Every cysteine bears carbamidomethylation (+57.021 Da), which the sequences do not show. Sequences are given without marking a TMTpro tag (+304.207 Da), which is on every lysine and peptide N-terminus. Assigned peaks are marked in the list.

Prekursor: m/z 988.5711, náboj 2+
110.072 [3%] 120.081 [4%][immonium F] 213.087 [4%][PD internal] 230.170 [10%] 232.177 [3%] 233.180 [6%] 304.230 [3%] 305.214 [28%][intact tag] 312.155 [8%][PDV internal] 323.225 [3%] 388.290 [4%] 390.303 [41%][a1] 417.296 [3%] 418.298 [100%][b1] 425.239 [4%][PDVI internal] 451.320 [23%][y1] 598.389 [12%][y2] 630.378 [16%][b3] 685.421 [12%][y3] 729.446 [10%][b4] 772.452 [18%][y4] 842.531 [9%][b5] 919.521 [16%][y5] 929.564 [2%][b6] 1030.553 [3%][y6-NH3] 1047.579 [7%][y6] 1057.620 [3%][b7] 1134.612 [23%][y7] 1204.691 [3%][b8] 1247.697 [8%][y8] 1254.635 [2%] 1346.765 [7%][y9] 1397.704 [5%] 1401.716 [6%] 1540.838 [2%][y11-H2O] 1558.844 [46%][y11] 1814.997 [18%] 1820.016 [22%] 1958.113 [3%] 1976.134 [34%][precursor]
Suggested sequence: IPDVISQFSSFK, 99%
Elemental formula: C80[13C]14H148N16[15N]4O25
Mass error: +0.0 ppm
Precursor neutral mass: 1975.128 Da
Stretches of unproven order: P2-D3

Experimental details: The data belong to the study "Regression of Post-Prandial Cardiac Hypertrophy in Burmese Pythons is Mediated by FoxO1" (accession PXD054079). The sample was prepared from Python bivittatus. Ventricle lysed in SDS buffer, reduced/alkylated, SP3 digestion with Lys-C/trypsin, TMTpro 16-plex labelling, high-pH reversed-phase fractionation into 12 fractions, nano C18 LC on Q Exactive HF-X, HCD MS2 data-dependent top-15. Recorded for this sample: material: heart ventricle tissue; mixed: pooled feeding timepoints (TMT multiplex). Peptides were generated by digestion with trypsin. Spectra from Q Exactive HF-X. Peaks come from MaxQuant's processed lists, in which most multiply charged fragments are given as 1+.